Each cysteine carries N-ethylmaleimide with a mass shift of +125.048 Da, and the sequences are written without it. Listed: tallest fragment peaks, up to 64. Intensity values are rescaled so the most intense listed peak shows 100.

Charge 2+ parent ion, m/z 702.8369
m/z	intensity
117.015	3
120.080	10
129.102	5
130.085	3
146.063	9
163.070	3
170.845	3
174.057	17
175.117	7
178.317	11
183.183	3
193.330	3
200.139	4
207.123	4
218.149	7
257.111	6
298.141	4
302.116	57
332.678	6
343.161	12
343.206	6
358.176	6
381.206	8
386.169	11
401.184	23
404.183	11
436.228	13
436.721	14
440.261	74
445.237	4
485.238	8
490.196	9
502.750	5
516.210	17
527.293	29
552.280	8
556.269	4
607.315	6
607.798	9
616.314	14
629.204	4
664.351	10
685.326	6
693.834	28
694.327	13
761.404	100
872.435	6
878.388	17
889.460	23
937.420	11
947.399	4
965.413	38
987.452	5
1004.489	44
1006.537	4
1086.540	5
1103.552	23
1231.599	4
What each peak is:
mz,ion
175.117,y1 +R
343.206,y3 +PA
440.261,y4 +P
527.293,y5 +S
664.351,y6 +H
332.678,y6^2
761.404,y7 +P
381.206,y7^2
889.460,y8 +Q
445.237,y8^2
1004.489,y9 +D
502.750,y9^2
1103.552,y10 +V
552.280,y10^2
1231.599,y11 +Q
616.314,y11^2
174.057,b1 +(ac)-M
302.116,b2 +Q
401.184,b3 +V
516.210,b4 +D
878.388,b7 +QPH
965.413,b8 +S
872.435,y8-17
436.228,y8-18^2
436.721,y8-17^2
987.452,y9-17
1086.540,y10-17
607.315,y11-18^2
607.798,y11-17^2
947.399,b8-18
146.063,a1
937.420,a8
693.834,parent-18^2
694.327,parent-17^2
343.161,internal QVD
Top hit: (ac)-MQVDQPHSPPAR (high)
PTMs: acetylation on the N-terminus; Chemical formula: C59H93N19O19S; Monoisotopic mass: 1403.6616 Da; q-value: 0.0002; Precursor neutral mass: 1403.659 Da; Residues whose order the peaks leave open: P10-A11

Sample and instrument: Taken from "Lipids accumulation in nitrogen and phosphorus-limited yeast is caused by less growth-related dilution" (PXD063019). Species listed for the study: Yarrowia lipolytica and Rhodotorula toruloides. Digestion: trypsin. Fragment ions were generated by HCD.